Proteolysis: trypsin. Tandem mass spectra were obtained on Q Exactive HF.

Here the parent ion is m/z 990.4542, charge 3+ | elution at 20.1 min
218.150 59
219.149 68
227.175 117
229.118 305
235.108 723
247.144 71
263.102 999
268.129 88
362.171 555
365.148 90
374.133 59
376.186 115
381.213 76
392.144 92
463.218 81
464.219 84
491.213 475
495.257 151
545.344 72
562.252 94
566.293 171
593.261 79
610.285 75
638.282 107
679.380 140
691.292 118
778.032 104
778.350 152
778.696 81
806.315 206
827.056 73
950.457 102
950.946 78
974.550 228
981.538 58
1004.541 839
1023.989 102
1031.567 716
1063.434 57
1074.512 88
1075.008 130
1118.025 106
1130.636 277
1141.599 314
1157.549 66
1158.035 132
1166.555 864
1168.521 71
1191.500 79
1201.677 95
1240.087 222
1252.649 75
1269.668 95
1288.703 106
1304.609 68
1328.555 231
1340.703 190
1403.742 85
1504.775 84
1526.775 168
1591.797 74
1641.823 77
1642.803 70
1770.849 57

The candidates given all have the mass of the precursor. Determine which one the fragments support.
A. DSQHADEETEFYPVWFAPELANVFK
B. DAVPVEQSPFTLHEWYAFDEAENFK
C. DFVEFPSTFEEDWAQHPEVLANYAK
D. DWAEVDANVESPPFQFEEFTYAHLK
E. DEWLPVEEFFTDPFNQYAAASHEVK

Chosen: C (DFVEFPSTFEEDWAQHPEVLANYAK). Looking at matched b and y ions, we get 1 for A, 1 for B, 24 for C, 0 for D and 0 for E.

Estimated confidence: probable
Peaks accounted for:
- y2+, 218.150
- y3+, 381.213
- y4+, 495.257
- y5+, 566.293
- y6+, 679.380
- y9+, 1004.541
- y10+, 1141.599
- y11+, 1269.668
- y12+, 1340.703
- y13+, 1526.775
- y14+, 1641.823
- y15+, 1770.849
- y16++, 950.457
- y17++, 1023.989
- y18++, 1074.512
- y19++, 1118.025
- y20++, 1166.555
- y21++, 1240.087
- y22++, 1304.609
- b2+, 263.102
- b3+, 362.171
- b4+, 491.213
- b5+, 638.282
- b11+, 1328.555
- y11-NH3+, 1252.649
- y20-H2O++, 1157.549
- y20-NH3++, 1158.035
- a2+, 235.108
- a4+, 463.218
- a5+, 610.285
- int FV-CO, 219.149
- int VE, 229.118
- int FV, 247.144
- int FVE, 376.186
- int PSTFE, 562.252
- int PSTFEE, 691.292
- y18++ isotope, 1075.008